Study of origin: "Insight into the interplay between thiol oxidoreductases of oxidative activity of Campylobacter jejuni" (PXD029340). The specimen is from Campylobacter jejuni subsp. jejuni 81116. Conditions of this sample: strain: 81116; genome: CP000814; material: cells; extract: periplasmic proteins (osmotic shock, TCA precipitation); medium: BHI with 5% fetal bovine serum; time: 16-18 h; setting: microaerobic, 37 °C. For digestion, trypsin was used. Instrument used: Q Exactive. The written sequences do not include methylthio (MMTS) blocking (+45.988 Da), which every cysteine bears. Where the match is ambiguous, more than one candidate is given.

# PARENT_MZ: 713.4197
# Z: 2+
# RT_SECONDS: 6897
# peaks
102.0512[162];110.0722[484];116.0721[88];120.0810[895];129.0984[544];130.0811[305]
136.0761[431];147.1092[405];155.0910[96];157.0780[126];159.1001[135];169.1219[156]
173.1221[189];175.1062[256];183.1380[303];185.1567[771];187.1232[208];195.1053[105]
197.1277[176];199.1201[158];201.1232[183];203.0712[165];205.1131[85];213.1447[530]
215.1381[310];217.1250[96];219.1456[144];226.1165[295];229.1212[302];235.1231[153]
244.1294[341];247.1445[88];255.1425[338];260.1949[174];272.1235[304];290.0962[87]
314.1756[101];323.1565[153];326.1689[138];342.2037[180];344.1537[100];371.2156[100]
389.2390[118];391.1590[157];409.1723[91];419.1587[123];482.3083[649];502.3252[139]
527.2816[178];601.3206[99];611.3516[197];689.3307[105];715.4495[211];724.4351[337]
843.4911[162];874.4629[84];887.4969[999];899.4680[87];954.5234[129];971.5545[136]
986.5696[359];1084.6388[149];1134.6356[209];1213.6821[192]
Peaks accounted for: 260.1949 is y2 +LK, 389.2390 is y3 +E, 502.3252 is y4 +L, 843.4911 is y7 +NNI, 971.5545 is y8 +Q, 1084.6388 is y9 +L, 1213.6821 is y10 +E, 342.2037 is b3 +LVE, 954.5234 is y8-NH3
Potential peptides:
  LVELQNNILELK [90%]
Mods: none; Formula: C64H112N16O20; Monoisotopic mass: 1424.8239 Da; Mass error: +0.7 ppm; Backbone bonds with an ion: 7 of 11; Precursor neutral mass: 1424.825 Da; Stretches of unproven order: L1-V2, N6-I8, L11-K12